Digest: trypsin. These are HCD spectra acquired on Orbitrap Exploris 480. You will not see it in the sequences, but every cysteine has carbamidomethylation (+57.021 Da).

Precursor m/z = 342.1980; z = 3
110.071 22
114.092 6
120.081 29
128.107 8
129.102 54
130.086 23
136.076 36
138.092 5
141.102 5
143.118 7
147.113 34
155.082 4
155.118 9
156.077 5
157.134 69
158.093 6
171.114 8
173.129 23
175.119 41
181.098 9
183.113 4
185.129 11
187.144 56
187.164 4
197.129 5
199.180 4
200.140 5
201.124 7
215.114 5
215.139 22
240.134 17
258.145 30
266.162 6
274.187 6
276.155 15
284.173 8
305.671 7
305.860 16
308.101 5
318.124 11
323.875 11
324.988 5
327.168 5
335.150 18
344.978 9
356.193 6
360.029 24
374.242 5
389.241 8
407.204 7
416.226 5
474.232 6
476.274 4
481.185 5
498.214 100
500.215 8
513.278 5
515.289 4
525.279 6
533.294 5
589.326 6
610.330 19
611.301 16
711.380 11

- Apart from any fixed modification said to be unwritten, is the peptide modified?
  None.

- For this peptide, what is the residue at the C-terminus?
  K, that is, lysine.

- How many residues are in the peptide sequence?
  Its length is 9 residues.

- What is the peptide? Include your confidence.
  VTITPTQHK, confident

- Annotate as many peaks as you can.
  m/z 129.102: y1-H2O
m/z 147.113: y1
m/z 173.129: a2
m/z 130.086: y1-NH3
m/z 110.071: Imm-H
m/z 610.330: y5
m/z 711.380: y6
m/z 284.173: y2
m/z 201.124: b2
m/z 305.671: y5^2
m/z 356.193: y6^2
m/z 266.162: y2-H2O
m/z 513.278: y4
m/z 183.113: b2-H2O

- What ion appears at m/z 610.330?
  At m/z 610.330: y5, corresponding to the last 5 residues (PTQHK), charge 1+.

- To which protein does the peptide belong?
  ABC transporter domain-containing protein (101738887, A0A8R2G8Q2), residues 29 to 37 (other genes whose proteins hold it: 1).

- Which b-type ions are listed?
  b2.